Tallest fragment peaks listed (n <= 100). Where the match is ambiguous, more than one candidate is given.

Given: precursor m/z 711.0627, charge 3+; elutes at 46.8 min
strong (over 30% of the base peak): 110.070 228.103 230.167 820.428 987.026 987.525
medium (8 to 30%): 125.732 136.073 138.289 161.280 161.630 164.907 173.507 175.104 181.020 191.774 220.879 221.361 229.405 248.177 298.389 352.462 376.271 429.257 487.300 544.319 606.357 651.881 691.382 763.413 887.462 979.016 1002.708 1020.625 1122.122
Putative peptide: (+229.16)-SAVGFEYQGK(+229.16)TEK(+229.16) (0.99)
Bonds covered: 7 of 12; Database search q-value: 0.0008; Protein match: Src substrate cortactin (Cttn, Q60598); Protein's organism: Mus musculus; Neutral mass: 2130.166 Da
Assignments: 376.271 [y1+] | 606.357 [y3+] | 1020.625 [y5+] | 487.300 [b3+] | 544.319 [b4+] | 691.382 [b5+] | 820.428 [b6+] | 763.413 [b10++] | 136.073 [imm Y] | 230.167 [cleaved tag]

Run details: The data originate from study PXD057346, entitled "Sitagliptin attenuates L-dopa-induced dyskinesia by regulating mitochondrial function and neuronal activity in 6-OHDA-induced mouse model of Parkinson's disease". The sample material stems from Mus musculus. Conditions of this sample: run type: fraction series; material: striatum; mixed conditions: vehicle + L-dopa and sitagliptin + L-dopa; fraction: fraction 05. Enzyme: trypsin. MS instrument: Orbitrap Exploris 240 | fragmentation: HCD.